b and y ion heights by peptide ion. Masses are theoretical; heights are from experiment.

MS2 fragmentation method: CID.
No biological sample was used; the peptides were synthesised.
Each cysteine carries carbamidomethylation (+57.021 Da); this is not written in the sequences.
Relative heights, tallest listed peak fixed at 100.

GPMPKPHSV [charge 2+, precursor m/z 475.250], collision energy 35
155.081  13.7 b2,
205.118  11.8 y2,
286.122  15.7 b3,
332.692  7.8 y6²⁺,
342.177  2.0 y3,
373.194  19.6 b7²⁺,
398.213  17.7 y7²⁺,
416.710  70.6 b8²⁺,
439.230  11.8 y4,
446.739  3.9 y8²⁺,
608.323  3.9 b6,
664.378  100.0 y6,
745.381  21.6 b7,
795.418  7.8 y7

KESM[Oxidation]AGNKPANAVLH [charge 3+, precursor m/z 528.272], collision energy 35
156.077  24.7 y1,
258.145  5.5 b2,
269.161  13.7 y2,
282.128  2.7 b5²⁺,
310.639  1.4 b6²⁺,
345.177  4.1 b3,
361.203  39.7 y7²⁺,
368.229  4.1 y3,
425.251  6.8 y8²⁺,
431.708  4.1 b8²⁺,
439.266  6.8 y4,
480.234  9.6 b9²⁺,
482.272  9.6 y9²⁺,
492.212  12.3 b4,
510.783  26.0 y10²⁺,
515.753  8.2 b10²⁺,
546.301  9.6 y11²⁺,
553.309  11.0 y5,
563.249  9.6 b5,
572.774  4.1 b11²⁺,
608.293  11.0 b12²⁺,
619.819  4.1 y12²⁺,
620.271  12.3 b6,
624.346  11.0 y6,
657.827  24.7 b13²⁺,
663.335  43.8 y13²⁺,
714.369  100.0 b14²⁺,
721.399  78.1 y7,
727.856  84.9 y14²⁺,
734.314  17.8 b7,
849.494  1.4 y8,
862.409  20.5 b8

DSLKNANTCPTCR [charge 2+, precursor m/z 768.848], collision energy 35
316.150  1.0 b3,
335.150  3.0 y2,
436.197  2.0 y3,
444.245  4.0 b4,
533.250  51.0 y4,
558.288  10.0 b5,
611.277  43.0 y10²⁺,
629.325  11.0 b6,
667.819  20.0 y11²⁺,
681.792  2.0 b12²⁺,
693.281  28.0 y5,
711.335  66.0 y12²⁺,
743.368  6.0 b7,
794.328  28.0 y6,
844.416  3.0 b8,
908.371  43.0 y7,
979.408  50.0 y8,
1004.447  9.0 b9,
1093.451  100.0 y9,
1221.546  7.0 y10,
1362.578  2.0 b12

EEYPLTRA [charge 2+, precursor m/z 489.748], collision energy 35
230.648  2.0 y4²⁺,
246.156  38.0 y2,
259.092  8.0 b2,
279.174  78.0 y5²⁺,
347.204  30.0 y3,
360.706  36.0 y6²⁺,
422.156  11.0 b3,
425.227  2.0 y7²⁺,
445.224  8.0 b7²⁺,
460.288  14.0 y4,
557.341  100.0 y5,
720.404  13.0 y6,
733.340  2.0 b6

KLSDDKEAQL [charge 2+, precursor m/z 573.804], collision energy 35
242.186  31.5 b2,
260.160  9.6 y2,
294.671  2.7 y5²⁺,
329.218  11.0 b3,
331.198  13.7 y3,
344.187  5.5 b6²⁺,
408.709  8.2 b7²⁺,
409.698  4.1 y7²⁺,
444.245  60.3 b4,
453.214  11.0 y8²⁺,
460.240  6.8 y4,
508.256  100.0 b9²⁺,
559.272  43.8 b5,
588.335  23.3 y5,
687.367  19.2 b6,
703.362  53.4 y6,
816.410  35.6 b7,
818.389  17.8 y7,
887.447  63.0 b8,
905.421  74.0 y8,
1015.505  24.7 b9,
1018.505  79.4 y9

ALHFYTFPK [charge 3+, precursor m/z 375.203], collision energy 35
147.113  7.0 y1,
185.128  9.0 b2,
196.121  6.0 y3²⁺,
244.166  56.0 y2,
246.644  13.0 y4²⁺,
316.663  20.0 b5²⁺,
322.187  12.0 b3,
328.176  2.0 y5²⁺,
367.187  21.0 b6²⁺,
391.234  56.0 y3,
401.710  9.0 y6²⁺,
440.721  10.0 b7²⁺,
469.256  3.0 b4,
470.240  76.0 y7²⁺,
489.248  2.0 b8²⁺,
492.282  61.0 y4,
526.782  100.0 y8²⁺,
632.319  11.0 b5,
655.345  3.0 y5,
733.367  12.0 b6,
802.413  2.0 y6,
880.435  2.0 b7